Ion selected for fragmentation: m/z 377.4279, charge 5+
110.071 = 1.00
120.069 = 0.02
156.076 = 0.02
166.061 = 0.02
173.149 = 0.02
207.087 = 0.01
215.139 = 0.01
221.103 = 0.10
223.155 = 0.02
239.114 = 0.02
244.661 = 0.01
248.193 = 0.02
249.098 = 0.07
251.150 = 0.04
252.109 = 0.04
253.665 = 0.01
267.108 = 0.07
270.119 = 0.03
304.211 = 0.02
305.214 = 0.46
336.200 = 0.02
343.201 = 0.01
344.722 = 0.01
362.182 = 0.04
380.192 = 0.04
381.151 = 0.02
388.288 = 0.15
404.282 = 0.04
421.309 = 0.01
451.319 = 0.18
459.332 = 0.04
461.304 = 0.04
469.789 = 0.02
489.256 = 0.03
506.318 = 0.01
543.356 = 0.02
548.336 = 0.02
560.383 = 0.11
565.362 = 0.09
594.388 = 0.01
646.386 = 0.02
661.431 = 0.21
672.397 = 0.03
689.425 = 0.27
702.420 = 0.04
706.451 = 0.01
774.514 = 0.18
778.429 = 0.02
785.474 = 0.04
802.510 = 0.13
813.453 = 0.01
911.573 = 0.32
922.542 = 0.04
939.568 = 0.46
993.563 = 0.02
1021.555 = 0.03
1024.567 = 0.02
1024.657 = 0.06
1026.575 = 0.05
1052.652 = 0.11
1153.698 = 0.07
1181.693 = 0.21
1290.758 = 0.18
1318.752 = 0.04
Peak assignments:
mz,ion
110.071,imm H
223.155,IH-CO internal
239.114,EH-CO internal
249.098,EH-H2O internal
251.150,IH internal
252.109,HN internal
267.108,EH internal
305.214,tag ion
343.201,y3-NH3 2+
362.182,EIH-H2O internal
380.192,EIH internal
381.151,EHN internal
404.282,b1
451.319,y1
543.356,b2-NH3
548.336,y2-NH3
560.383,b2
565.362,y2
661.431,a3
672.397,b3-NH3
689.425,b3
702.420,y3
774.514,a4
802.510,b4
813.453,y4-H2O
911.573,a5
922.542,b5-NH3
939.568,b5
1024.657,a6
1052.652,b6
1153.698,a7
1181.693,b7
1290.758,a8
1318.752,b8
First choice: (tmtpro)-VREIHLEHNK(tmtpro) (prob. 0.99)
Calculated monoisotopic mass: 1882.1034 Da | Intensity explained: 84% | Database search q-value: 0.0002 | Protein match: Asporin (Aspn, Q99MQ4) | Residues: 284-293 | Precursor neutral mass: 1882.103 Da | Stretches of unproven order: none

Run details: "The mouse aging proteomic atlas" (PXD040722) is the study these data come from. The sample was prepared from Mus musculus. Recorded for this sample: strain: C57BL/6J; genotype: wild type; mixed in run: ages 6, 15, 24 and 30 months. The sample was digested using trypsin. Acquisition instrument: Orbitrap Fusion Lumos.